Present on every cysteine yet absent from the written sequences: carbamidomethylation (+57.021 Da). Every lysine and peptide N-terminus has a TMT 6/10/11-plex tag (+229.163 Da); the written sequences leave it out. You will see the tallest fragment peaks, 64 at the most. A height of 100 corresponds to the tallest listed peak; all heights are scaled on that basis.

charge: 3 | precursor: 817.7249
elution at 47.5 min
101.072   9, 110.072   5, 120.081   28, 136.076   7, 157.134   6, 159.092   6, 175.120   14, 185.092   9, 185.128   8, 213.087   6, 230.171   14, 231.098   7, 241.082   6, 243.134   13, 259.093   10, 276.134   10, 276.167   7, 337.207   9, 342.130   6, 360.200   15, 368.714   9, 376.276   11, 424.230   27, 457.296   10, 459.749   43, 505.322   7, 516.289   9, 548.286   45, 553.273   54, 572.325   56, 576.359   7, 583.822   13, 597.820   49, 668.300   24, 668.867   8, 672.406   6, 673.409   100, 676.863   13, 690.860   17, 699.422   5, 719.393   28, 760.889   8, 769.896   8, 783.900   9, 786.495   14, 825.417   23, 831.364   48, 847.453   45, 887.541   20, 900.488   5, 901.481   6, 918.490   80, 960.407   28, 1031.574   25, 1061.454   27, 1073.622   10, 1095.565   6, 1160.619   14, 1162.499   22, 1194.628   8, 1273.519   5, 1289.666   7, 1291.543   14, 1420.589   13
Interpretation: NLDFQALEETTEYDGGYTR
Estimated probability: 99%
Mods: only the fixed ones
Elemental formula: C104[13C]4H160N25[15N]O39
Mass error: +3.6 ppm
Share of listed intensity explained: 54%
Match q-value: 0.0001
Ions assigned: 101.072 -> imm(Q); 120.081 -> imm(F); 136.076 -> imm(Y); 157.134 -> AL-CO internal; 175.120 -> y1; 185.128 -> AL internal; 213.087 -> ET-H2O internal; 230.171 -> whole tag; 231.098 -> ET internal; 241.082 -> EE-H2O internal; 243.134 -> LE internal; 259.093 -> EE internal; 276.134 -> FQ internal; 276.167 -> y2; 457.296 -> b2; 553.273 -> y5; 572.325 -> b3; 668.300 -> y6; 719.393 -> b4; 831.364 -> y7; 847.453 -> b5; 918.490 -> b6; 960.407 -> y8; 1031.574 -> b7; 1061.454 -> y9; 1160.619 -> b8; 1162.499 -> y10; 1289.666 -> b9; 1291.543 -> y11; 1420.589 -> y12
Probably co-isolated: LVEQHGSDVWWTLPAEK, charge 3, m/z 818.45; its peaks: 376.276 -> y1; 505.322 -> y2; 576.359 -> y3; 673.409 -> y4; 699.422 -> b4; 786.495 -> y5; 887.541 -> y6; 1073.622 -> y7; 1095.565 -> b8; 1194.628 -> b9

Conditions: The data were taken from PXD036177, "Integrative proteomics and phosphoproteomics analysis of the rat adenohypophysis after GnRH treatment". The biological material was derived from Rattus norvegicus. Sample conditions: material: adenohypophysis; multiplexed conditions: negative control and GnRH (gonadorelin) treated. Proteins were proteolysed with trypsin. Note that the data were acquired on Q Exactive HF with HCD fragmentation.